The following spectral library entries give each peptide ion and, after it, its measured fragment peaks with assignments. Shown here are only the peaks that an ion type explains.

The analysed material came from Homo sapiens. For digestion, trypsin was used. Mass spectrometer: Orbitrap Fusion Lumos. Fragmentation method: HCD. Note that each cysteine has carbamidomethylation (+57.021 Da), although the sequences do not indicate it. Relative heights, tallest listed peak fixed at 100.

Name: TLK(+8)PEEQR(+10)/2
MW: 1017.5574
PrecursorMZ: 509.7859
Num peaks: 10
185.127 10 y(1)
187.144 21 a(2)
197.128 15 b(2)-H2O
215.139 9 b(2)
313.186 7 y(2)
334.665 5 y(5)²⁺
402.721 24 y(6)²⁺
650.308 4 y(5)-H2O
668.324 100 y(5)
804.430 20 y(6)
Confidence: strong, 95%

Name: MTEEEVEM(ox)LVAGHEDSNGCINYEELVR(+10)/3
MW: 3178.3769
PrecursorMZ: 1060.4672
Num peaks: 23
136.075 44 Imm-Y
185.127 59 y(1)
205.101 63 a(2)
215.085 47 b(2)-H2O
233.096 30 b(2)
388.134 31 EEE internal
489.182 41 TEEE internal
818.432 53 y(6)
932.475 100 y(7)
942.912 50 y(16)-NH3²⁺
951.431 91 y(16)²⁺
978.422 54 y(17)-NH3²⁺
986.947 69 y(17)²⁺
1036.454 41 y(18)²⁺
1045.560 53 y(8)
1093.011 39 y(19)²⁺
1166.529 99 y(20)²⁺
1199.062 64 y(21)-CH4SO²⁺
1231.057 63 y(21)²⁺
1262.596 85 y(10)
1280.594 75 y(22)²⁺
1376.667 45 y(11)
1578.736 50 y(13)
Confidence: very strong, 99%